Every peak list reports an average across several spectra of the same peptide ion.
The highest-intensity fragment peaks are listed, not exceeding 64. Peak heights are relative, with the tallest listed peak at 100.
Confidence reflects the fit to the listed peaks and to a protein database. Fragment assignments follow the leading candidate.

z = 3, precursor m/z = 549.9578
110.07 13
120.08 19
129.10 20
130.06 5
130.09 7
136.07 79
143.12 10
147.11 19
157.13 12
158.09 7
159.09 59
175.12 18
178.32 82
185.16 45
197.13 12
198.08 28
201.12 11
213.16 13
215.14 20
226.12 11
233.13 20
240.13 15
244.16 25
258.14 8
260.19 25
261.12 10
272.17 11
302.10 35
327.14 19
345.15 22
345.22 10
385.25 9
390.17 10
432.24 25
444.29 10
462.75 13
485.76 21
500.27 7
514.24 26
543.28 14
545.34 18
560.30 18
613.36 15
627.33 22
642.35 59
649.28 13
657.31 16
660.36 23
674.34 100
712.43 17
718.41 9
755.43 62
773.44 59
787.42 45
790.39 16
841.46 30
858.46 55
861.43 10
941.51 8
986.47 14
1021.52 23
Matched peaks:
147.11  y1
260.19  y2
432.24  y4
560.30  y5
674.34  y6
787.42  y7
858.46  y8
1021.52  y9
213.16  b2
514.24  b5
627.33  b6
790.39  b7
861.43  b8
129.10  y1-H2O
130.09  y1-NH3
543.28  y5-NH3
657.31  y6-NH3
185.16  a2
302.10  int. DGE
136.07  Y immonium
Peptide call: VIDGELYAINQGDLK, confident
PTMs: none | Elemental formula: C73H118N18O25 | Monoisotopic mass: 1646.8516 Da | Explained intensity: 42% | Cleavages seen: 10 of 14 | Residues whose order the peaks leave open: V1-I2, D3-E5, G12-D13

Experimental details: The sample originates from Escherichia coli. Fragmentation by HCD.